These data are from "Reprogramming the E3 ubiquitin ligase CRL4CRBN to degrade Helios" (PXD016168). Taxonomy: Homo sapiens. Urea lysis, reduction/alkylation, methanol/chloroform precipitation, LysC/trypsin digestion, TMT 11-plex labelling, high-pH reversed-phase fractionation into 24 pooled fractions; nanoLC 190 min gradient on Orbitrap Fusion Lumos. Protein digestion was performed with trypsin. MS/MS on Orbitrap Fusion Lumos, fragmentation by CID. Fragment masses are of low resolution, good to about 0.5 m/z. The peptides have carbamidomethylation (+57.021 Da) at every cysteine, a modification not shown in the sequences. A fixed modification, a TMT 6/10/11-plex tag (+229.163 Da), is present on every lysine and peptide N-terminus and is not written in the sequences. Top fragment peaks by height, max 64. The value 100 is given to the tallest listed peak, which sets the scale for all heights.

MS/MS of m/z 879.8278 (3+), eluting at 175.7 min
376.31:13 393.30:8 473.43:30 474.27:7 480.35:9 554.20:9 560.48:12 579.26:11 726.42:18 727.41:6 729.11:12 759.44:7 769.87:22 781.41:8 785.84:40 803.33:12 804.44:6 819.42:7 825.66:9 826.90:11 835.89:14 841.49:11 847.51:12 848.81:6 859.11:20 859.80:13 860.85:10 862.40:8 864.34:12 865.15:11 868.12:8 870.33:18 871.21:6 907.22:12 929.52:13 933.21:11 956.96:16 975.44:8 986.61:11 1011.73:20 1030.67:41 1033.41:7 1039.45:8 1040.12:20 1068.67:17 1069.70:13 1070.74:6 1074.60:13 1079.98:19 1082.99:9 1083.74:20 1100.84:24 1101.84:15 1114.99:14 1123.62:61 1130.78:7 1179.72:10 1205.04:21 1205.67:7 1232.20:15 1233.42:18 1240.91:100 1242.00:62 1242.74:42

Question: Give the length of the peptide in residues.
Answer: 19 residues long.

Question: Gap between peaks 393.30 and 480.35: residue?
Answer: The gap comes to 87.05. The residue that fits is serine (S), residue mass 87.03.

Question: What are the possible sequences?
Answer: YSVFVNELSLRPISNESPK - near certain

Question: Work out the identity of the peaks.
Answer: 376.31: y1, 393.30: b1, 473.43: y2, 474.27: y2 isotope, 480.35: b2, 560.48: y3, 579.26: b3, 726.42: b4, 727.41: b4 isotope, 729.11: y11^2, 769.87: b11^2, 785.84: y12^2, 825.66: b5, 907.22: y14^2, 956.96: y15^2, 975.44: b15^2, 986.61: y7-NH3, 1068.67: b7, 1069.70: b7 isotope, 1079.98: y17^2, 1100.84: y8, 1101.84: y8 isotope, 1123.62: y18^2

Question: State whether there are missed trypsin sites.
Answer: No missed cleavages.

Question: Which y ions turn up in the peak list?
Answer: y1, y2, y3, y8, y11, y12, y14, y15, y17 and y18.